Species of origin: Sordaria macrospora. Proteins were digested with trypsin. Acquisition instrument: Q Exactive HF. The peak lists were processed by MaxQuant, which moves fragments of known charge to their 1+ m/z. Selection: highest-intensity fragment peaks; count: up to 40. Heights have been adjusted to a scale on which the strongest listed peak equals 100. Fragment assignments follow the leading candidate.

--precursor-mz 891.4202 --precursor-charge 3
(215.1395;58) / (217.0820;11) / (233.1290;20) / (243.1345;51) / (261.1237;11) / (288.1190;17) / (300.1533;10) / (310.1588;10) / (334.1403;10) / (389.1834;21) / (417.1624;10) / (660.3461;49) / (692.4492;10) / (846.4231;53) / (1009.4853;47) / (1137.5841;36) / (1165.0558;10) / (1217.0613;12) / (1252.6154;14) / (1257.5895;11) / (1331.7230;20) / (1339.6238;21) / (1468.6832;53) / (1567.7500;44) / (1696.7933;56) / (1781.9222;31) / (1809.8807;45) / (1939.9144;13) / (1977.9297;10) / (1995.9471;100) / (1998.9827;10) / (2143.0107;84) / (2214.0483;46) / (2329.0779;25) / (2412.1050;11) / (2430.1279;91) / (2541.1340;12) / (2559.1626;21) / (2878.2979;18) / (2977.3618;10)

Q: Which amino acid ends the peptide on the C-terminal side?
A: Arginine, i.e. R.

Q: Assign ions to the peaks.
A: 215.1395 a2; 217.0820 internal TD; 243.1345 b2; 288.1190 internal TDA; 300.1533 internal GEI; 334.1403 internal DAF; 417.1624 internal ETDA; 660.3461 y6; 846.4231 y7; 1009.4853 y8; 1137.5841 y9; 1252.6154 y10; 1468.6832 y12; 1567.7500 y13; 1696.7933 y14; 1809.8807 y15; 1977.9297 y17-H2O; 1995.9471 y17; 2143.0107 y18; 2214.0483 y19; 2329.0779 y20; 2412.1050 y21-H2O; 2430.1279 y21; 2559.1626 y22

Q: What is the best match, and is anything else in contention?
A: IETDAFGEIEVESDKYWGAQTQR
Estimated confidence: almost certain, 99%

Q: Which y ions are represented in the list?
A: y6, y7, y8, y9, y10, y12, y13, y14, y15, y17, y18, y19, y20, y21 and y22.

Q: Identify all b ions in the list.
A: b2.

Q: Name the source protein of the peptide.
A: fumarate hydratase (SMACR_05224, A0A8S8ZTA8), residues 69 to 91.

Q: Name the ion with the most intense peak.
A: m/z 1995.9471 is due to y17, that is, the last 17 residues (GEIEVESDKYWGAQTQR), charge 1+.